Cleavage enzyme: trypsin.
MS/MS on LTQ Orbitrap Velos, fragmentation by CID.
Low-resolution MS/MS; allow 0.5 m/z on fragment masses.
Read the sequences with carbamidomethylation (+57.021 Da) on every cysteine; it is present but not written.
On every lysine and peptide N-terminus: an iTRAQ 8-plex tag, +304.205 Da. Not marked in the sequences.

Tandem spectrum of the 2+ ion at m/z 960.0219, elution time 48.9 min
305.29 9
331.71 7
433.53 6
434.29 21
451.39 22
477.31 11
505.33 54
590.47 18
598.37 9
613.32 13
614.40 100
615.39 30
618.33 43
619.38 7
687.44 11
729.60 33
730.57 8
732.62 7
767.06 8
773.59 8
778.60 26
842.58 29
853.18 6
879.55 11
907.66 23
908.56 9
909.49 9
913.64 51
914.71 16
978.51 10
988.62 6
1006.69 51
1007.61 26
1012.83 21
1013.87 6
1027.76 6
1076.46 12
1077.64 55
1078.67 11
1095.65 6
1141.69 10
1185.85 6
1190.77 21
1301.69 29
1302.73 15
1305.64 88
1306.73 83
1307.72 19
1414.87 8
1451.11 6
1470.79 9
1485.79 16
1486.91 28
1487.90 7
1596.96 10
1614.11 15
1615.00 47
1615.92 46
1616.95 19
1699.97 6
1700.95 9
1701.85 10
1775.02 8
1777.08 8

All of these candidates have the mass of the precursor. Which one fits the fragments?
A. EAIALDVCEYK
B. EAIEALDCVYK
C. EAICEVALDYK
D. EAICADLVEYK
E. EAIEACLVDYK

Option C, EAICEVALDYK. Matched b and y ions per candidate: 10 for A, 10 for B, 19 for C, 13 for D and 12 for E.

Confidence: firm, 99%
Assignments: 451.39 = y1 | 614.40 = y2 | 729.60 = y3 | 842.58 = y4 | 913.64 = y5 | 1012.83 = y6 | 1141.69 = y7 | 1301.69 = y8 | 1414.87 = y9 | 1485.79 = y10 | 434.29 = b1 | 505.33 = b2 | 618.33 = b3 | 778.60 = b4 | 907.66 = b5 | 1006.69 = b6 | 1077.64 = b7 | 1190.77 = b8 | 1305.64 = b9 | 433.53 = y1-H2O | 988.62 = b6-H2O | 477.31 = a2 | 590.47 = a3 | 879.55 = a5 | 978.51 = a6 | 615.39 = y2 13C | 619.38 = b3 13C | 730.57 = y3 13C | 908.56 = b5 13C | 914.71 = y5 13C | 1007.61 = b6 13C | 1013.87 = y6 13C | 1078.67 = b7 13C | 1302.73 = y8 13C | 1306.73 = b9 13C